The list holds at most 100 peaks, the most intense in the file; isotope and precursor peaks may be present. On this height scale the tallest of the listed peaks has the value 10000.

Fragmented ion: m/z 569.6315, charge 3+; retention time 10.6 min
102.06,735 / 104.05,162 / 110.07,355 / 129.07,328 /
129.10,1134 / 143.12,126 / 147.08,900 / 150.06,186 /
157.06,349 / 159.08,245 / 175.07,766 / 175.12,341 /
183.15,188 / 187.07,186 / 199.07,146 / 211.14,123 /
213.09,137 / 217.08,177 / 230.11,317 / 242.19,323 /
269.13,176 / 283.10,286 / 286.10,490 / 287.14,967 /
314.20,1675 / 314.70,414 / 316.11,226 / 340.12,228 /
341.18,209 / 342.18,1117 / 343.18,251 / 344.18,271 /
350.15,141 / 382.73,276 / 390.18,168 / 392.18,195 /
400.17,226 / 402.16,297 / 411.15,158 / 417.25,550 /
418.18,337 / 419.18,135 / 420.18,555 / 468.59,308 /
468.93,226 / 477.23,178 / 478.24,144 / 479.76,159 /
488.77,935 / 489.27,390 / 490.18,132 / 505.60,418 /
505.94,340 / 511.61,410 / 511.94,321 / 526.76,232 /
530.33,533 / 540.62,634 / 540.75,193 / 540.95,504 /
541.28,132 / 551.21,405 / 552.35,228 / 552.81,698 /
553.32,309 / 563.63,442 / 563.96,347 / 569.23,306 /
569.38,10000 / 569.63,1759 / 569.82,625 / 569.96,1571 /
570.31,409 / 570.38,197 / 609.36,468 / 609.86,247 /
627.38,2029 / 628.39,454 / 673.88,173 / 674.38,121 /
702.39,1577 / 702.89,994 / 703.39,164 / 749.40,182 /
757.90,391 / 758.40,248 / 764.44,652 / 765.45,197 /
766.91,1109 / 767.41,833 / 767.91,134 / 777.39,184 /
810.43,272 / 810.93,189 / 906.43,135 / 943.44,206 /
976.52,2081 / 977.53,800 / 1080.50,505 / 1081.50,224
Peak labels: 976.52 y8, 627.38 y5, 569.63 prec+++, 314.20 y5++, 702.39 y12++, 569.96 prec+++ iso1, 766.91 y13++, 702.89 y12++ iso1, 287.14 y2-NH3, 488.77 y8++, 147.08 a2, 767.41 y13++ iso1, 977.53 y8 iso1, 175.07 b2, 102.06 immonium E, 552.81 y9++, 764.44 y6, 540.62 y14+++, 417.25 y3, 530.33 y4, 1080.50 b10, 540.95 y14+++ iso1, 286.10 b3-H2O, 609.36 y10++, 628.39 y5 iso1, 563.63 prec-H2O+++, 314.70 y5++ iso1, 511.61 y13+++, 757.90 y13-H2O++, 489.27 y8++ iso1, 110.07 immonium H, 157.06 b2-H2O, 563.96 prec-H2O+++ iso1, 175.12 y1, 242.19 int LK, 511.94 y13+++ iso1, 553.32 y9++ iso1, 468.59 y12+++, 382.73 y6++, 810.43 y14++, 758.40 y13-H2O++ iso1, 609.86 y10++ iso1, 159.08 int EG-CO, 316.11 int EGE, 468.93 y12+++ iso1, 1081.50 b10 iso1, 341.18 int KPD, 943.44 b9, 765.45 y6 iso1, 540.75 b10++, 810.93 y14++ iso1, 183.15 int PL-CO, 187.07 int EG, 217.08 int SE, 673.88 y11++, 703.39 y12++ iso2, 479.76 y8-H2O++, 199.07 int SE-H2O, 478.24 int KPDH, 350.15 int PDH, 213.09 int PD, 767.91 y13++ iso2, 490.18 b5, 211.14 int PL, 674.38 y11++ iso1
What it could be:
1) SSEGELKPDHPLIER: 0.99
Modified residues: none | Formula: C73H119N21O26 | Share of listed intensity explained: 62% | Bond coverage: 12 of 14 | Neutral mass: 1705.873 Da

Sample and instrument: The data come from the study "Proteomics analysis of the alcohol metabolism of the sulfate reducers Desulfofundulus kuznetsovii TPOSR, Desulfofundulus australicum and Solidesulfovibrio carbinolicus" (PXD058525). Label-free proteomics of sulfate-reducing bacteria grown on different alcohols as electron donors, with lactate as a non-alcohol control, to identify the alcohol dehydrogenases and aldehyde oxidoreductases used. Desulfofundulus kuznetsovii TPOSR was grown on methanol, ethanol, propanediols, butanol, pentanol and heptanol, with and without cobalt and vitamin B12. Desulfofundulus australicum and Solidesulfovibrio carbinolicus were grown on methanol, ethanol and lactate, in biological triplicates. Sample details: organism: Desulfofundulus kuznetsovii; strain: TPOSR; material: cells; genotype: wild type; treatment: electron donor: lactate (control); dose: 20 mM; time: mid-exponential phase; setting: 55 °C. Peptides were produced with trypsin as the protease. Tandem mass spectra were obtained on Orbitrap Exploris 480 by means of HCD fragmentation.